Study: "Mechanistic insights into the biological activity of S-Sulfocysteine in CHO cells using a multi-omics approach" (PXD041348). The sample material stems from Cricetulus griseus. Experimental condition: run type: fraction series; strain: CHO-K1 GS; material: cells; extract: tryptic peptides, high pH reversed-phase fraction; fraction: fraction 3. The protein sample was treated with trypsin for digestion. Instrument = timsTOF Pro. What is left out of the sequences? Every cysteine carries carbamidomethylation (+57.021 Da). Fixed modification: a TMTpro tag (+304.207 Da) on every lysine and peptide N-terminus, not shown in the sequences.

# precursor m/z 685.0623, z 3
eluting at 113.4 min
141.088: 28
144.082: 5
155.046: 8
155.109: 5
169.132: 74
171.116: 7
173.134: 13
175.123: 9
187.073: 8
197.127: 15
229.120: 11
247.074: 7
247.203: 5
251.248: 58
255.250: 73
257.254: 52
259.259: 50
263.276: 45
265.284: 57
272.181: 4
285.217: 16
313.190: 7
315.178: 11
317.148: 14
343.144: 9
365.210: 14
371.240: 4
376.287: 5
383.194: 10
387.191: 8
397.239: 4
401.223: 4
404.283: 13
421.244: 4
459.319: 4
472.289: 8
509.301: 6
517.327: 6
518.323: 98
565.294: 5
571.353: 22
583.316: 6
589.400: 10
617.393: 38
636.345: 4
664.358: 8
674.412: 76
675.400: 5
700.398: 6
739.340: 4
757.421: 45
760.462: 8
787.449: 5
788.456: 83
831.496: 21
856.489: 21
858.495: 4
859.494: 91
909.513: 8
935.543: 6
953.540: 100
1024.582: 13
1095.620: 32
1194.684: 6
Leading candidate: VNVGNAVAAPVGEVTVPR [0.99]
Modifications: only the fixed ones
Precursor mass error: -0.1 ppm
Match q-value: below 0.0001
Measured neutral mass: 2052.165 Da
Residues whose order the peaks leave open: V16-R18
Marked peaks: 371.240 -> y3; 472.289 -> y4; 571.353 -> y5; 700.398 -> y6; 757.421 -> y7; 856.489 -> y8; 953.540 -> y9; 1024.582 -> y10; 1095.620 -> y11; 1194.684 -> y12; 404.283 -> b1; 518.323 -> b2; 617.393 -> b3; 674.412 -> b4; 788.456 -> b5; 859.494 -> b6; 376.287 -> a1; 589.400 -> a3; 760.462 -> a5; 831.496 -> a6; 169.132 -> PV-CO internal; 187.073 -> GE internal; 197.127 -> PV internal; 229.120 -> EV internal; 383.194 -> PVGE internal